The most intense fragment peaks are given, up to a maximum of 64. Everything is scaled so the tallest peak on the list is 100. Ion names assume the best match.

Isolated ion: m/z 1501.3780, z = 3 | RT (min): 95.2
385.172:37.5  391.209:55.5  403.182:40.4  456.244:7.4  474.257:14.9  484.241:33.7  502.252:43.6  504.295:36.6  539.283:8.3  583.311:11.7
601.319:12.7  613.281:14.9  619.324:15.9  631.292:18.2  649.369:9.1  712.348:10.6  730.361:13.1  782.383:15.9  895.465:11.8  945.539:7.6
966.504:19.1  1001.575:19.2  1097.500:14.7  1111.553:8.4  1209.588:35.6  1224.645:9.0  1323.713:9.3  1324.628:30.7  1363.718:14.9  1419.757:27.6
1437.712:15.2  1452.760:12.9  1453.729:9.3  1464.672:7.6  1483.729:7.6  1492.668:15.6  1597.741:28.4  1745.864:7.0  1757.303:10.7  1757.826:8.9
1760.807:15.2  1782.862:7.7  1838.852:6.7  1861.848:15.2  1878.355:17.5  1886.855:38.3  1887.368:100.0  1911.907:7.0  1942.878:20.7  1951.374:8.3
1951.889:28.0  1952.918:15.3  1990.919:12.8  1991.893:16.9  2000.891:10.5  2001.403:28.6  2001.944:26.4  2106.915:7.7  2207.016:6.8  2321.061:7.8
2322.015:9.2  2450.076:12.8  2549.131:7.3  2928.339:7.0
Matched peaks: no assignments
Suggested sequence: none found
Precursor neutral mass: 4501.112 Da

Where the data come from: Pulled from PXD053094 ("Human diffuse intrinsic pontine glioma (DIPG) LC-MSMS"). In terms of species, the sample is from Homo sapiens. The sample: material: anti-Flag immunoprecipitate from whole-cell lysate; extract: Flag affinity pull-down, SDS-PAGE gel bands. The protease used was trypsin. Tandem mass spectra were obtained on Q Exactive HF by means of HCD fragmentation.